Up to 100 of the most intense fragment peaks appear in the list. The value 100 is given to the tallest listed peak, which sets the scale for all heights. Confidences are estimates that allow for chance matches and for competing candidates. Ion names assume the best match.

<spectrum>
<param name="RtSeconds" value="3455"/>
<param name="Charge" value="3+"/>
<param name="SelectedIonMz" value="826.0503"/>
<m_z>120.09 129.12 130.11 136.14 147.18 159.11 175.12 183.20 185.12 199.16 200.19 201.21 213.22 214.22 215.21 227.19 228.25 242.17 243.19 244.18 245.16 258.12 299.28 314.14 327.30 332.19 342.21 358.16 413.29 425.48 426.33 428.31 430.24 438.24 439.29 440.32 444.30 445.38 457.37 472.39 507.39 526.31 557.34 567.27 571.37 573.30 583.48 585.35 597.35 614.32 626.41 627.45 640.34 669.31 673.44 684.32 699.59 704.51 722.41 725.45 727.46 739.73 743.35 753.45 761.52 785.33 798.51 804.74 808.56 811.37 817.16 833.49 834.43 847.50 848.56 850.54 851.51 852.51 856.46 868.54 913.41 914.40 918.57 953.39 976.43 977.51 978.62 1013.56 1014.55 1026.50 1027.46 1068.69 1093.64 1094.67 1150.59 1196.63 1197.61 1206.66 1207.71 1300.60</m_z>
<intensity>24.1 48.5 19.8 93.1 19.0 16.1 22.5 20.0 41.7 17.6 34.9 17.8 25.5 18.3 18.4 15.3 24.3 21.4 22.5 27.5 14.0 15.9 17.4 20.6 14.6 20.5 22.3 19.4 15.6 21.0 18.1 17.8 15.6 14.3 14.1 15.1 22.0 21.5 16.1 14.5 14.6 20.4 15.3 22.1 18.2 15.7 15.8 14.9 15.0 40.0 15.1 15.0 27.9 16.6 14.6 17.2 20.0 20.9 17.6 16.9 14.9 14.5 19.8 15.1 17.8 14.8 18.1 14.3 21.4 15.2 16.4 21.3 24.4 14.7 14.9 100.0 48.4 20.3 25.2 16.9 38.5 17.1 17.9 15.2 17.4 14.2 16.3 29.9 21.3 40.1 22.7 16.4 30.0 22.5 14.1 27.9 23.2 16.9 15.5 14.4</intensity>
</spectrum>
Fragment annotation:
m/z 147.18: y1 +K
m/z 526.31: y5
m/z 640.34: y6 +N
m/z 753.45: y7 +L
m/z 850.54: y8 +P
m/z 1013.56: y9 +Y
m/z 811.37: y14(2+)
m/z 573.30: b5
m/z 743.35: b7 +AV
m/z 856.46: b8 +L
m/z 913.41: b9 +G
m/z 457.37: b9(2+)
m/z 1026.50: b10 +L
m/z 1300.60: b12 +C(cam)N
m/z 976.43: b17(2+)
m/z 129.12: y1-H2O
m/z 438.24: y4-NH3
m/z 833.49: y8-NH3
m/z 244.18: a2
m/z 136.14: Y immonium
m/z 851.51: y8 iso1
m/z 914.40: b9 iso1
m/z 1014.55: y9 iso1
m/z 1027.46: b10 iso1
Rank 1: C(pyrocam)KGDEAVLGLC(cam)NYYPLNAGNHK (60%)
Observed mass: 2475.129 Da

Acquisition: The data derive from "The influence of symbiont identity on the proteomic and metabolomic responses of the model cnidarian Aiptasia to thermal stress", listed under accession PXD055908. Sample from Exaiptasia diaphana. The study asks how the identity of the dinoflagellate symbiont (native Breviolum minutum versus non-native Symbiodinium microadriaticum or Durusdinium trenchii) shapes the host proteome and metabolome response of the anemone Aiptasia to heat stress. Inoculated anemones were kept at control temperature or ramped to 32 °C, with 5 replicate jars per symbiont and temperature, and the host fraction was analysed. Conditions of this sample: material: host tissue fraction (symbionts removed). The sample was digested using trypsin. Fragment spectra were generated by HCD and measured on Orbitrap Fusion Lumos. Fragment tolerance: 0.5 m/z.